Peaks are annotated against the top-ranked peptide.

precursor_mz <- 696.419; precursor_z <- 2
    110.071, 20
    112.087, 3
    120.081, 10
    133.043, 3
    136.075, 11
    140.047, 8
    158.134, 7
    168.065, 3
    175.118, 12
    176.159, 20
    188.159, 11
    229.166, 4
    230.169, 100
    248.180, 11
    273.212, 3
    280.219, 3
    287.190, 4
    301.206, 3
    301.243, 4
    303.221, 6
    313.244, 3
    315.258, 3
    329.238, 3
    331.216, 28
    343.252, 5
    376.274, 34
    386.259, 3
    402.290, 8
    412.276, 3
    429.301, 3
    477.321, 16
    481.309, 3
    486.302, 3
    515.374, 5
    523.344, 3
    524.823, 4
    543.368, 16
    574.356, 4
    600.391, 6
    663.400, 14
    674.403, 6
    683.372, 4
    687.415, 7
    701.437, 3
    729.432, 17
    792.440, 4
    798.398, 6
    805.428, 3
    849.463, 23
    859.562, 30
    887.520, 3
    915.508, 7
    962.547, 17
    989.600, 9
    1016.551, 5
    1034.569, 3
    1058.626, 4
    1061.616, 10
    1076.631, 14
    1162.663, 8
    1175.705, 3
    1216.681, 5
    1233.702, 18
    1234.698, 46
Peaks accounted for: whole tag (230.17), a1 (303.22), b1 (331.22), y1 (376.27), a2 (402.29), b2-H2O (412.28), y2 (477.32), a3 (515.37), b3 (543.37), b4 (600.39), y3 (663.40), parent-H2O^2+ (687.42), a5 (701.44), b5 (729.43), y4 (792.44), y5 (849.46), a6 (887.52), b6 (915.51), y6 (962.55), b7 (1016.55), y7 (1061.62)
Putative IDs:
1) [TMT6plex]-TVIGEWTK[TMT6plex], 99%
Formula: C59[13C]8H108N12[15N]2O17 | Calculated mass: 1390.8226 Da | Share of listed intensity explained: 50% | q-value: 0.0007 | Protein match: lysophospholipase (NEMVEDRAFT_v1g115565, A7SEQ9) | Position in protein: 1108-1115 | Organism: Nematostella vectensis

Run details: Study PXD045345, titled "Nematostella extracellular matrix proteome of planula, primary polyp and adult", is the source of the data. Sample species: Nematostella vectensis. The sample: material: decellularized mesoglea (extracellular matrix). The protease here was trypsin. Run on Q Exactive.